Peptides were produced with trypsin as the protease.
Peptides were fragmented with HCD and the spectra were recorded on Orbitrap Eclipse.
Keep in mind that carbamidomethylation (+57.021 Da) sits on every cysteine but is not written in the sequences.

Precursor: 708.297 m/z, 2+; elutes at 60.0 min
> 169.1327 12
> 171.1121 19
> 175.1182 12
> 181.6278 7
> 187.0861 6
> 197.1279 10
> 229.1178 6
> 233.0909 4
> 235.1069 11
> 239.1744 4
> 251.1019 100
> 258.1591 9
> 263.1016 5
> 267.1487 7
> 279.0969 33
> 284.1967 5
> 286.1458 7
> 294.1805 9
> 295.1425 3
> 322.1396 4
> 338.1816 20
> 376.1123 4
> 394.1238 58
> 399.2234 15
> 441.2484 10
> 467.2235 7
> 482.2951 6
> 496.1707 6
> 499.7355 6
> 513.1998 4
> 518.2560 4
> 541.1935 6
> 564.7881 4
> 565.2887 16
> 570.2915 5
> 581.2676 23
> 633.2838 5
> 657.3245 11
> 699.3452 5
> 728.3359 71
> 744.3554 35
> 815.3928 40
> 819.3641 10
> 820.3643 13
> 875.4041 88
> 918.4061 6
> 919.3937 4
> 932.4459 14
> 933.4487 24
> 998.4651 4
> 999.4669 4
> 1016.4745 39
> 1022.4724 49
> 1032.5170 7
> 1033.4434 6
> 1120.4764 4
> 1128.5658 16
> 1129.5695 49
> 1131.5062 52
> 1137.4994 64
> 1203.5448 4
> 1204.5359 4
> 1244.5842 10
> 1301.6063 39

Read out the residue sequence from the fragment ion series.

With a charge of 2+, the precursor at m/z 708.297 amounts to 1414.579 Da as a neutral molecule.

y-ion series, C-terminus onward, starting at 19.018 (water plus a proton):
y1 175.1182: +156.1004 = R
y2 338.1816: +163.0634 = Y
y3 467.2235: +129.0419 = E
y4 581.2676: +114.0441 = N
y5 728.3359: +147.0683 = F
y6 875.4041: +147.0682 = F
y7 1022.4724: +147.0683 = F
y8 1137.4994: +115.0270 = D
From the last y ion to the intact peptide (MH+): 278.09 = tentatively D + Y, or M + M(+15.99), order unknown

b-ion ladder, read starting at the N-terminus, from a single proton (1.007):
b2 279.0969: +278.0896 = tentatively D + Y, or F + M, or M + M(+15.99), order unknown
b3 394.1238: +115.0269 = D
b4 541.1935: +147.0697 = F

So far the sequence reads <278.0896>DFFFNEYR, with masses in place of the unread parts.

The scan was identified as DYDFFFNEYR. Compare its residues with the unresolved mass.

278.0896: DY, 278.090 by calculation
Its calculated mass is 1414.583 Da, and the precursor gives 1414.579.

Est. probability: 0.99
Assignments: 175.1182 is y1 | 235.1069 is int DF-CO | 251.1019 is a2 | 263.1016 is int DF | 267.1487 is int FF-CO | 279.0969 is b2 | 295.1425 is int FF | 338.1816 is y2 | 376.1123 is b3-H2O | 394.1238 is b3 | 467.2235 is y3 | 513.1998 is a4 | 541.1935 is b4 | 581.2676 is y4 | 728.3359 is y5 | 875.4041 is y6 | 1022.4724 is y7 | 1120.4764 is y8-NH3 | 1137.4994 is y8